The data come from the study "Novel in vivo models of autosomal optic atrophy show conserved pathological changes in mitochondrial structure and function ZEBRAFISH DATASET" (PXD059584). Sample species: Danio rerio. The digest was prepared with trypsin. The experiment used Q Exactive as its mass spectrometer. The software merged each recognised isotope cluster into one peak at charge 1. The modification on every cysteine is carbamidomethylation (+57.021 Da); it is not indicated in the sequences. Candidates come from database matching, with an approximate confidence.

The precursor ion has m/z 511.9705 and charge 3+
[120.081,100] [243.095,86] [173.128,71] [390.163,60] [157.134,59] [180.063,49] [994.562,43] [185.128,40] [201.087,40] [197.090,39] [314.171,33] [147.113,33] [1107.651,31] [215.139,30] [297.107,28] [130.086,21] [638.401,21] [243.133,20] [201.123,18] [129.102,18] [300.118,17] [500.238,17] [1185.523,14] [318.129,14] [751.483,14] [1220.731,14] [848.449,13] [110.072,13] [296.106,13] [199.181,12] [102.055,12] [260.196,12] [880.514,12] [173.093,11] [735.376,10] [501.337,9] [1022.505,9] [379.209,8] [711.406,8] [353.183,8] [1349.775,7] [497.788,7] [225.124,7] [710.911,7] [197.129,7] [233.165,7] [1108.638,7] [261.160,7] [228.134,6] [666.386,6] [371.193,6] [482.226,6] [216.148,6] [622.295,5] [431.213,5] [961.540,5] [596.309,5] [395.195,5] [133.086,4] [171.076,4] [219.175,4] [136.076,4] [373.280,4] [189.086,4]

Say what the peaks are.
imm E 102.055, imm H 110.072, y1-H2O 129.102, y1-NH3 130.086, y1 147.113, a2 157.134, b2 185.128, y2 260.196, b3 314.171, y3 373.280, LHQ internal 379.209, y8++ 497.788, y4 501.337, y5 638.401, y11-H2O++ 666.386, y12++ 710.911, y6 751.483, y7 880.514, y8 994.562, y9 1107.651, y10 1220.731, y11 1349.775

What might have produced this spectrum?
IAELLNELHQLIK
Confidence: 99%

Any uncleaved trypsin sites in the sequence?
Zero missed sites.

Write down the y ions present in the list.
y1, y2, y3, y4, y5, y6, y7, y8, y9, y10, y11 and y12.

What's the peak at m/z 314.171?
The m/z 314.171 peak is b3, meaning the first 3 residues (IAE), charge 1+.

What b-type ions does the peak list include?
b2 and b3.